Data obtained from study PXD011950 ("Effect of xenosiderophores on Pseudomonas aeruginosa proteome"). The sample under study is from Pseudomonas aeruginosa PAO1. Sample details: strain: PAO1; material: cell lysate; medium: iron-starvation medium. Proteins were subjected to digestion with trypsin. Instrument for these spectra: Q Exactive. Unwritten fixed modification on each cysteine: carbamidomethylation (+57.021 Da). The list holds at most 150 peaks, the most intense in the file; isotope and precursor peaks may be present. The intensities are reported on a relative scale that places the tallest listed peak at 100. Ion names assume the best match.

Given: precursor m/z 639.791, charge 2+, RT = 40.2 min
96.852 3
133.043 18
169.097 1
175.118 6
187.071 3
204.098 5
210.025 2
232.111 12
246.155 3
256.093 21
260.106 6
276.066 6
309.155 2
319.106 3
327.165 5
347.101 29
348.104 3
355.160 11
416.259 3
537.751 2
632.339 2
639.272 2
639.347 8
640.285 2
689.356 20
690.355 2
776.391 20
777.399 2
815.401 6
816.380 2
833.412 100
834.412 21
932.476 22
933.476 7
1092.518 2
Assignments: 175.118 -> y1 +R, 246.155 -> y2 +A, 416.259 -> y4 +AV, 632.339 -> y6 +SE, 689.356 -> y7 +G, 776.391 -> y8 +S, 833.412 -> y9 +G, 932.476 -> y10 +V, 1092.518 -> y11 +C, 187.071 -> b2 +AD, 347.101 -> b3 +C, 815.401 -> y9-H2O, 816.380 -> y9-NH3, 537.751 -> y11-H2O^2+, 319.106 -> a3, 232.111 -> internal CV-CO, 260.106 -> internal CV, 276.066 -> internal DC, 133.043 -> Imm-C(cam), 348.104 -> b3 M+1, 690.355 -> y7 M+1, 777.399 -> y8 M+1, 834.412 -> y9 M+1, 933.476 -> y10 M+1
First choice: ADCVGSGSEAVAR [confident, 99%]
Molecular formula: C49H83N17O21S; Calculated monoisotopic mass: 1277.5670 Da; Bond coverage: 9 of 12; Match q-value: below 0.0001; Measured neutral mass: 1277.567 Da; Residues whose order the peaks leave open: A1-D2, S8-E9, A10-V11